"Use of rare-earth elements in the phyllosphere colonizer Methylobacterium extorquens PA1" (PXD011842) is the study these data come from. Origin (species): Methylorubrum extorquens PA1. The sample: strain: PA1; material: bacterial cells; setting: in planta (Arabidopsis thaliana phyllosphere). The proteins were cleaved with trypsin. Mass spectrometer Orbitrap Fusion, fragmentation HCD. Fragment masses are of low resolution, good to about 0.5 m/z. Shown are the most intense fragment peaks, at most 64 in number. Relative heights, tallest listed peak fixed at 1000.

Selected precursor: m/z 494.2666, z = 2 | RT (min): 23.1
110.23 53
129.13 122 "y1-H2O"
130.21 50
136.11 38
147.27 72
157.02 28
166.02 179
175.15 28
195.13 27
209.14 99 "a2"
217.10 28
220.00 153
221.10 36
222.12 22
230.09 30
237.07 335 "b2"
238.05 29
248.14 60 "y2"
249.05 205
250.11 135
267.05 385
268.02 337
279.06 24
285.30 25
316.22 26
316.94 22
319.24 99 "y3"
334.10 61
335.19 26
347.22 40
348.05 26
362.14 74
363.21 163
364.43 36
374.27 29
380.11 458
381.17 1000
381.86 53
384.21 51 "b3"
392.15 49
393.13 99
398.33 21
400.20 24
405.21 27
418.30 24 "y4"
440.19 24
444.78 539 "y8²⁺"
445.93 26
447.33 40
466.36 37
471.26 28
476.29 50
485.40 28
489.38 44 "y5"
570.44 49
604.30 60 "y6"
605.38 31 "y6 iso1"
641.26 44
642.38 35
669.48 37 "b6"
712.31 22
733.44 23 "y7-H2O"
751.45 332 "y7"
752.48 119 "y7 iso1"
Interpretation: VHFDAVATK [99%]
PTMs: none | Elemental formula: C45H70N12O13 | Precursor mass error: +0.1 ppm | Matched intensity: 30% | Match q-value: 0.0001 | Order not shown by the fragments: T8-K9